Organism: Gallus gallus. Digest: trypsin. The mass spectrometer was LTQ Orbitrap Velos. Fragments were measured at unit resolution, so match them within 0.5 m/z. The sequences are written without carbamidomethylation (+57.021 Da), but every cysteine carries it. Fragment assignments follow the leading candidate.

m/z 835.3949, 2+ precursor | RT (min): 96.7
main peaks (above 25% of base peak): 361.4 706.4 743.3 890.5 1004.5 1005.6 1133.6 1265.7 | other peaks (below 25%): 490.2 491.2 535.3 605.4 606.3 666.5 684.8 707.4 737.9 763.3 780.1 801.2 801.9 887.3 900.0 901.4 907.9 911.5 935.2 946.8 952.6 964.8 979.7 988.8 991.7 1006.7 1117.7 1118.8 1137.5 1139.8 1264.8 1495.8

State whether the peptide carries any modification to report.
No modification to report.

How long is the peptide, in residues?
13 residues long.

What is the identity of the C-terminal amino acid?
The residue is arginine (R).

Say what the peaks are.
361.4: y2, 490.2: y3, 535.3: b4-H2O, 605.4: y4, 666.5: b5, 706.4: y5, 707.4: y5 M+1, 890.5: y7, 1004.5: y8, 1005.6: y8 M+1, 1117.7: y9, 1118.8: y9 M+1, 1264.8: y10, 1495.8: b12

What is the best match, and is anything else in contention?
EFEFLNALTDEWR
ID confidence: firm, 99%

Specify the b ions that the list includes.
b5 and b12.

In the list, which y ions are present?
y2, y3, y4, y5, y7, y8, y9 and y10.